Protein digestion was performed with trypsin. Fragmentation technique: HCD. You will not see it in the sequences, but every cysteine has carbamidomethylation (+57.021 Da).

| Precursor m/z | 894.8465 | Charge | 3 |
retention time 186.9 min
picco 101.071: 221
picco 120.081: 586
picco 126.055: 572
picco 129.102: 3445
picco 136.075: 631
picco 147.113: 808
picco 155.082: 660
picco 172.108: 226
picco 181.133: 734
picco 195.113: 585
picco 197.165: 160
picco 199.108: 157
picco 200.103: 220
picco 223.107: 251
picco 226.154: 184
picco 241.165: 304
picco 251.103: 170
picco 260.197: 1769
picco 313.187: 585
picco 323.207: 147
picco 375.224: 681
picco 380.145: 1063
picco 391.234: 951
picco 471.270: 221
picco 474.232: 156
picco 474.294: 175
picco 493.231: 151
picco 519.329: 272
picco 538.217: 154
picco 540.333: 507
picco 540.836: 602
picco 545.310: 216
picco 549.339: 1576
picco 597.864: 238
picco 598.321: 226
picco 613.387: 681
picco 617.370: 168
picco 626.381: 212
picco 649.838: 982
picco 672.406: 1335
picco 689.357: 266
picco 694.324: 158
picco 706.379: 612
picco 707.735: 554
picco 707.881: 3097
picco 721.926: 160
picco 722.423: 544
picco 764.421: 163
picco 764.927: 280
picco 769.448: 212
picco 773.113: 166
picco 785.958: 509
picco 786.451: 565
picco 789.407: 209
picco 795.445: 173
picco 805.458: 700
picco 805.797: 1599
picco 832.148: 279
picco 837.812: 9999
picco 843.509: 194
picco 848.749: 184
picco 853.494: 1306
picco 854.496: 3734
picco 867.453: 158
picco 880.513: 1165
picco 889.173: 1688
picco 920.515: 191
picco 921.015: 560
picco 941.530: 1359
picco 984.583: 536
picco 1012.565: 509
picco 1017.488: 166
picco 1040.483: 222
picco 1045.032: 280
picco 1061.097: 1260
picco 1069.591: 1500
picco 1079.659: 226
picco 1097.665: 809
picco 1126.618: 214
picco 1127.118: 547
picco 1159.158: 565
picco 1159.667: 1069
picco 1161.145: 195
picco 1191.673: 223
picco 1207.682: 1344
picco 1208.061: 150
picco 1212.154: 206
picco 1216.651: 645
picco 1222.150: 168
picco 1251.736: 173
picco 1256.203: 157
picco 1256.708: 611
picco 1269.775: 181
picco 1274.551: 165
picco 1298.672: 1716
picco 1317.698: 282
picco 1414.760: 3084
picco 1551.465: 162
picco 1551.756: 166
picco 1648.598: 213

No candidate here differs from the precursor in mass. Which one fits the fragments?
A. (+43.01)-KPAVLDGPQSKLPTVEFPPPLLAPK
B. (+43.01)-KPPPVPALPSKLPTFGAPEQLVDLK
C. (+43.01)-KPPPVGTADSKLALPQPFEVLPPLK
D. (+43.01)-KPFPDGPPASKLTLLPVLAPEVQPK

B.

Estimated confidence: 0.90
Other contenders: K(+43.01)PPPVPALPSKLPTFGAPEQLVDLK | 0.10
Peak identities (best match):
ion	m/z
y24 3+	837.812
y1-H2O	129.102
y13 2+	707.881
y13	1414.760
y2	260.197
prec-NH3 3+	889.173
y23 3+ 13C	805.797
y10	1069.591
y8	941.530
y23 2+	1207.682
y20 2+	1061.097
y22 2+ 13C	1159.667
internal-PPPV	391.234
y1	147.113
y23 3+	805.458
y3	375.224
y11	1216.651
immonium F	120.081
internal-PSK	313.187
y22 2+	1159.158
y9	1012.565
a2	241.165
y12	1317.698
y14 2+ 13C	764.927
b1	172.108
immonium Q	101.071
y8 2+	471.270
b5-NH3	545.310
b12-NH3 2+	626.381
b23 2+	1212.154
b8	843.509
y17 2+	920.515
y4	474.294
b12-NH3	1251.736
y22 3+	773.113
y14 2+	764.421
y24 2+	1256.203
internal-PTFGA	474.232